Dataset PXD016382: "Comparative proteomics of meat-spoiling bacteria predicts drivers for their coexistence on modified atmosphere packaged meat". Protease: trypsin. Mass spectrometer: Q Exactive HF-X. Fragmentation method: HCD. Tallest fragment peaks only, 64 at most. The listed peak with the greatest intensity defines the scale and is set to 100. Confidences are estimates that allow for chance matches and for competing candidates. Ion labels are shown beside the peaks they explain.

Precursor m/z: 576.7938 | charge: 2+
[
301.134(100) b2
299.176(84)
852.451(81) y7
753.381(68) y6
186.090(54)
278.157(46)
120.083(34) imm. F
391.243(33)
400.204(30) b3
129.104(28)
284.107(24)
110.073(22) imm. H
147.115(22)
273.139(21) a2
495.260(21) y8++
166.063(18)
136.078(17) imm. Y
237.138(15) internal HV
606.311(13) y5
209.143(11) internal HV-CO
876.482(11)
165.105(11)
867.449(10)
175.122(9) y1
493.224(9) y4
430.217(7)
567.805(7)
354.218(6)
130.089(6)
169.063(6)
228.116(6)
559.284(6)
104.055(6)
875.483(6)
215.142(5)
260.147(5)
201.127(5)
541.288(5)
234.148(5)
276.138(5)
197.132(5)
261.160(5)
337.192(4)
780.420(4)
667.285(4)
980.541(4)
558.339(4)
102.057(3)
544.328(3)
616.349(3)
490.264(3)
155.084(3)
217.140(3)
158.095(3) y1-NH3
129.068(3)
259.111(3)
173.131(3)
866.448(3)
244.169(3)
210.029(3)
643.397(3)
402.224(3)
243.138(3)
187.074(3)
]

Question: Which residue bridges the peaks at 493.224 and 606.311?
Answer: Difference 113.087, in line with leucine or isoleucine (L/I) (residue mass 113.084).

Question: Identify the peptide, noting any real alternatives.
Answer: YHVFIC[Carbamidomethyl]TGR (0.99)

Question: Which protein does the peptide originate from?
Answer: Cof-type HAD-IIB family hydrolase (CNY62_08400, A0A1D2LX28, Brochothrix thermosphacta), residues 40 to 48; number of other genes with the same peptide: 1.

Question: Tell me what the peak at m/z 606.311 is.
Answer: That's y5 at m/z 606.311, in other words the last 5 residues (ICTGR), charge 1+.

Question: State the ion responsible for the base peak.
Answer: m/z 301.134: b2, the first 2 residues (YH), charge 1+.